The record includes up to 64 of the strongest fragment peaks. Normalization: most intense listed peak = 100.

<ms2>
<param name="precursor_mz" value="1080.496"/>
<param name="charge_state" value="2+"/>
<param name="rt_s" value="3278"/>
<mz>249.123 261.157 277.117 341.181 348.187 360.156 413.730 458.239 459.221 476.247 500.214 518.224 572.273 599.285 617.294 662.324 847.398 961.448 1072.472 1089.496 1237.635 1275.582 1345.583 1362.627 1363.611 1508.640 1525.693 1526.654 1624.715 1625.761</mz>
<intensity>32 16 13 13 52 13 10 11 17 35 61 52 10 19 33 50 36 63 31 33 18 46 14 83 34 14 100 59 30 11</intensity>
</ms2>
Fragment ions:
y2 +NK 261.16
y3 +S 348.19
y4 +Q 476.25
y5 +W 662.32
y7 +GQ 847.40
y8 +N 961.45
y9 +Q 1089.50
y10 +W 1275.58
y11 +S 1362.63
y12 +Y 1525.69
b2 +EF 277.12
y4-H2O 458.24
y4-NH3 459.22
y9-NH3 1072.47
y11-NH3 1345.58
y12-NH3 1508.64
b3-H2O 360.16
b5-H2O 518.22
b6-H2O 617.29
a2 249.12
Candidate peptides:
1. EFTGTVYSWQNGQWQSNK - very strong, 99%
Formula: C97H134N26O31 | Matched intensity: 74% | Cleavages seen: 11 of 17 | Organism: Brucella abortus | Neutral mass: 2158.977 Da | Stretches of unproven order: E1-F2, T3-V6, G12-Q13, N17-K18

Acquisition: In terms of species, the sample is from Brucella abortus. Sample details: strain: 104-M; material: cells. The digestion used trypsin. Data acquired on Q Exactive.